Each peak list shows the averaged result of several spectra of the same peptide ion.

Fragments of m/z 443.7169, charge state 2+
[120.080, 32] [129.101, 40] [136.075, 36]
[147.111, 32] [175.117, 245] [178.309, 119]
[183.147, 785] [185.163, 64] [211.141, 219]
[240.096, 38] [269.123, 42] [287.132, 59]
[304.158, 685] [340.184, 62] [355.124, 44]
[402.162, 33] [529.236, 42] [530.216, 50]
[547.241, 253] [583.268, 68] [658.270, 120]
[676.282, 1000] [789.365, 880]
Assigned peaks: 175.12 is y1 +R; 304.16 is y2 +E; 547.24 is y4 +QD; 676.28 is y5 +E; 789.37 is y6 +L; 211.14 is b2 +PL; 340.18 is b3 +E; 583.27 is b5 +QD; 287.13 is y2-NH3; 402.16 is y3-NH3; 529.24 is y4-H2O; 530.22 is y4-NH3; 658.27 is y5-H2O; 183.15 is a2
Top hit: PLEQDER
Confidence: 99%
Modifications: none | Formula: C36H59N11O15 | Intensity explained: 91% | Species: Escherichia coli | Order not shown by the fragments: Q4-D5

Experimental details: Sample from Escherichia coli. Fragmentation was carried out by HCD.